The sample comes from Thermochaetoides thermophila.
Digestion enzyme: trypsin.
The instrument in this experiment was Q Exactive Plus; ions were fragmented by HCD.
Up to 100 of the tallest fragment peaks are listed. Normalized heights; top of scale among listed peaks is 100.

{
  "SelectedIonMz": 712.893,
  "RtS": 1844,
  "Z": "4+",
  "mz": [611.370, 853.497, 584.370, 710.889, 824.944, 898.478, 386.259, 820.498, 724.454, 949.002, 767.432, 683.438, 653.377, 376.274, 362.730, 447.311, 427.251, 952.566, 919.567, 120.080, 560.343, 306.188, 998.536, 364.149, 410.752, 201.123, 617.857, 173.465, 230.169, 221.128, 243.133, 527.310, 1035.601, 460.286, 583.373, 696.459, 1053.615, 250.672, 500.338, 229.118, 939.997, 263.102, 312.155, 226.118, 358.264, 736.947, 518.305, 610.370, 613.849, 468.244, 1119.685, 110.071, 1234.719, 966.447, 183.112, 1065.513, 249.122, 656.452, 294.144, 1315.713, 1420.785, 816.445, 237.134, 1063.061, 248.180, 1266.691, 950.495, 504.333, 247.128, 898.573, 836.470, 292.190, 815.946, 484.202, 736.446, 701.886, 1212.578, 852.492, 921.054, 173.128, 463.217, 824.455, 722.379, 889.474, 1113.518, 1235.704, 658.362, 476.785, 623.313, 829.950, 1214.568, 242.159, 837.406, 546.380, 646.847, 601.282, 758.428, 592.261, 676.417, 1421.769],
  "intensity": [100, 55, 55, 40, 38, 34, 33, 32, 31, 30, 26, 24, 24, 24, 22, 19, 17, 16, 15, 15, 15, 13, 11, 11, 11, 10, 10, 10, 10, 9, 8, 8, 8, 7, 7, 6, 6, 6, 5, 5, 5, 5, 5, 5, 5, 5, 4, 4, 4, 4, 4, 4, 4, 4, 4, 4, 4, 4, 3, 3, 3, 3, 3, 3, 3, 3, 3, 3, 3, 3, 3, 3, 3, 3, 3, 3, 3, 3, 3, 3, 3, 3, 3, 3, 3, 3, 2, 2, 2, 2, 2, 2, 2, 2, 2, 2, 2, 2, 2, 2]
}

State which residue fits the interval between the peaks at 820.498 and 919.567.
It works out to 99.069, which fits valine (V) (residue mass 99.068).

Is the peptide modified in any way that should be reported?
The answer is yes: a TMT 6/10/11-plex tag on the N-terminus and a TMT 6/10/11-plex tag on K22.

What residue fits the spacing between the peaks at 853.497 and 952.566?
The step is 99.069; valine (V) has residue mass 99.068 and matches it.

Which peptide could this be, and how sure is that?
{"[TMT6plex]-GVPQIEVTFDIDADSIVHVHAK[TMT6plex]": "99%"}

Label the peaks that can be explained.
376.27 -> y1, 447.31 -> y2, 584.37 -> y3, 683.44 -> y4, 820.50 -> y5, 410.75 -> y5^2+, 919.57 -> y6, 460.29 -> y6^2+, 1119.69 -> y8, 560.34 -> y8^2+, 1234.72 -> y9, 617.86 -> y9^2+, 653.38 -> y10^2+, 710.89 -> y11^2+, 767.43 -> y12^2+, 824.94 -> y13^2+, 898.48 -> y14^2+, 949.00 -> y15^2+, 998.54 -> y16^2+, 1063.06 -> y17^2+, 386.26 -> b2, 611.37 -> b4, 724.45 -> b5, 853.50 -> b6, 952.57 -> b7, 1053.62 -> b8, 1315.71 -> b10, 701.89 -> y11-18^2+, 758.43 -> y12-18^2+, 815.95 -> y13-18^2+, 889.47 -> y14-18^2+, 940.00 -> y15-18^2+, 836.47 -> b6-17, 1035.60 -> b8-18, 358.26 -> a2, 583.37 -> a4, 696.46 -> a5, 173.13 -> int(VT-28), 183.11 -> int(VT-18), 201.12 -> int(VT), 221.13 -> int(TF-28), 226.12 -> int(PQ), 229.12 -> int(EV), 237.13 -> int(VH), 243.13 -> int(IE), 249.12 -> int(TF), 263.10 -> int(FD), 364.15 -> int(TFD), 463.22 -> int(VTFD), 468.24 -> int(PQIE), 110.07 -> H immonium, 120.08 -> F immonium, 230.17 -> tag ion, 816.45 -> y13-18^2+ isotope

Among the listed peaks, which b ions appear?
b2, b4, b5, b6, b7, b8 and b10.

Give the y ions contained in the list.
y1, y2, y3, y4, y5, y6, y8, y9, y10, y11, y12, y13, y14, y15, y16 and y17.

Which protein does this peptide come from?
Iron-sulfur cluster biogenesis chaperone, mitochondrial (CTHT_0033740, G0S5V3, Chaetomium thermophilum), residues 502 to 523.